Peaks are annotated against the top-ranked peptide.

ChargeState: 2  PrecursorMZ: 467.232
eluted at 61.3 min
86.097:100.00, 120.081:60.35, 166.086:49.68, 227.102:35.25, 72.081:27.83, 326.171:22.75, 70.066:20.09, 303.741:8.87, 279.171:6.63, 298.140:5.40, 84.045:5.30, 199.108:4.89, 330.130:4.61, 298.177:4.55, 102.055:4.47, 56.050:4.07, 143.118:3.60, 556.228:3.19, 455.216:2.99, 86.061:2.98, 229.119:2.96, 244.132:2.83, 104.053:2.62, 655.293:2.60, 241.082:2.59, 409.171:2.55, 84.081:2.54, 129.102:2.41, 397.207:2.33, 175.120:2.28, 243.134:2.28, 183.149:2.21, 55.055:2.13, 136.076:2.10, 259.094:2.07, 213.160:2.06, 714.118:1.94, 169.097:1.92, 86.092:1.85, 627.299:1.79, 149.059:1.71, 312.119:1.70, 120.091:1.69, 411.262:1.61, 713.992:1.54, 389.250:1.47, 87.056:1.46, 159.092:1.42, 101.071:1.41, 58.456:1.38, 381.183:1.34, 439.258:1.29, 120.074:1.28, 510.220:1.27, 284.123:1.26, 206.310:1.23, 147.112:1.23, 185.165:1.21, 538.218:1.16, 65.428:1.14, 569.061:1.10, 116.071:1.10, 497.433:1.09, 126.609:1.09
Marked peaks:
m/z 166.086: y1
m/z 279.171: y2
m/z 259.094: b2
m/z 330.130: b3
m/z 556.228: b5
m/z 655.293: b6
m/z 241.082: b2-H2O
m/z 312.119: b3-H2O
m/z 409.171: b4-H2O
m/z 538.218: b5-H2O
m/z 102.055: a1
m/z 627.299: a6
m/z 169.097: int. AP
m/z 185.165: int. VL-CO
m/z 199.108: int. PE-CO
m/z 213.160: int. VL
m/z 227.102: int. PE
m/z 229.119: int. EV
m/z 298.140: int. EAP
m/z 326.171: int. PEV
m/z 397.207: int. APEV
m/z 439.258: int. PEVL
m/z 70.066: immonium P
m/z 72.081: immonium V
m/z 84.045: immonium E-H2O
m/z 86.097: immonium L/I
m/z 120.081: immonium F
Peptide matches:
#1 EEAPEVLF (confidence 0.95)
Chemical formula: C43H64N8O15
Monoisotopic mass: 932.4491 Da
Bond coverage: 5 of 7
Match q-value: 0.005
Neutral mass: 932.449 Da

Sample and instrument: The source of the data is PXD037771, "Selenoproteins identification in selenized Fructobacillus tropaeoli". Organism of origin: Fructobacillus tropaeoli. The digesting enzyme was trypsin. The mass spectrometer used was Q Exactive HF, with HCD as the fragmentation method.